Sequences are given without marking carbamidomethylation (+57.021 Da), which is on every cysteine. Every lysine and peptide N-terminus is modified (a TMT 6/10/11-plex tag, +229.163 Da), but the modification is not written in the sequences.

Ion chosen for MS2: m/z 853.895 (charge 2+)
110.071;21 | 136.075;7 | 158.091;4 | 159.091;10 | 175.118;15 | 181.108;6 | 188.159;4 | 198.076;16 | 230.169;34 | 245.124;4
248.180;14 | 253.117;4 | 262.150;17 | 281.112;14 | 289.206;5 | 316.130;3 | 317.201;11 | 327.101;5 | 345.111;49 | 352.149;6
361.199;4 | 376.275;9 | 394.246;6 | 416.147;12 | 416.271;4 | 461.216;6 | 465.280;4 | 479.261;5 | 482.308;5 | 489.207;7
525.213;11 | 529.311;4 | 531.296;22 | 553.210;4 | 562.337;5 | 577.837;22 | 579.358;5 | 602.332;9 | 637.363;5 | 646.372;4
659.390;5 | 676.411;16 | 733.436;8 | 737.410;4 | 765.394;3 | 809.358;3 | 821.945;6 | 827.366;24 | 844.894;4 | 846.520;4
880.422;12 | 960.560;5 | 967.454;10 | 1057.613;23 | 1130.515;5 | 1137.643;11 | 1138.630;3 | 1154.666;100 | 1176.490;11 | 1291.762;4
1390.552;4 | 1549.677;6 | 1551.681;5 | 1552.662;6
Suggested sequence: SVDAYDSYWESR 99%
Modifications: only the fixed ones; Formula: C73[13C]4H108N17[15N]O26; Calculated monoisotopic mass: 1705.7787 Da; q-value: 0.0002; Measured neutral mass: 1705.775 Da
Matched peaks: cleaved tag at 230.169 | y6 at 827.366 | b3 at 531.296 | y2 at 262.150 | y1 at 175.118 | b6 at 880.422 | b1 at 317.201 | y9 at 1176.490 | b7 at 967.454 | W immonium at 159.091 | b4 at 602.332 | Y immonium at 136.075 | a1 at 289.206 | b8 at 1130.515 | b2 at 416.271 | y1-17 at 158.091 | precursor-18^2 at 844.894 | y2-17 at 245.124 | y6-18 at 809.358 | b5 at 765.394

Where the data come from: Organisms in this study: Homo sapiens and Mus musculus. The study identifies ubiquitination substrates of the E3 ligase TRIM2 with ubiquitin-specific proximity labelling and TMT proteomics in transfected HEK293-T cells, maps TMEM106B ubiquitination sites and interactors, and profiles the full proteome of wild type versus TRIM2/TRIM3 double knockout mouse stem cell-derived neurons. Sample conditions: method: TMT isobaric labelling, high pH reversed-phase fractionation, nanoLC-MS/MS DDA; fraction: fraction 7. For digestion, trypsin was used. Fragmentation: HCD.